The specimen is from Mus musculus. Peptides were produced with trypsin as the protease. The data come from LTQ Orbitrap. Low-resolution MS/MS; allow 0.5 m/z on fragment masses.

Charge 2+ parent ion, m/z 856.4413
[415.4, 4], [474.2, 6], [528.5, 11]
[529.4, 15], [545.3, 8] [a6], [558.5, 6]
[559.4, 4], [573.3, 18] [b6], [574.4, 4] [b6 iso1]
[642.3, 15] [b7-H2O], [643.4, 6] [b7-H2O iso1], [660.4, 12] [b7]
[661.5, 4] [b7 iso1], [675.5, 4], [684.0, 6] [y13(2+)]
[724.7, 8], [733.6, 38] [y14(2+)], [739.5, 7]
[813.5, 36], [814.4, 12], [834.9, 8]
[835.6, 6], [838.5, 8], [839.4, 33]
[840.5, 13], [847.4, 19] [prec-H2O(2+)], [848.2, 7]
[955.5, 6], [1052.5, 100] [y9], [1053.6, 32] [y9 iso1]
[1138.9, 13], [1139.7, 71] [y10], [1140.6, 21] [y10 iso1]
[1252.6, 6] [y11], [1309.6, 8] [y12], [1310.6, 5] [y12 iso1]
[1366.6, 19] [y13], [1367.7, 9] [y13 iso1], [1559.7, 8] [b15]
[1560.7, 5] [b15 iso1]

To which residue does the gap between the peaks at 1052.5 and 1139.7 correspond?
Difference 87.2, in line with serine (S) (residue mass 87.0).

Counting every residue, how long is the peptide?
Residue count: 16.

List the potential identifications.
VFVGGLSPDTSEEQIK(+6.02) (confidence 0.99)

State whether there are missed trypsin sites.
No.

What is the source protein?
Heterogeneous nuclear ribonucleoprotein D-like (Hnrnpdl, Q9Z130), residues 116 to 131.

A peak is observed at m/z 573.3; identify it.
The peak at m/z 573.3 is assigned to b6, which represents the first 6 residues (VFVGGL), charge 1+.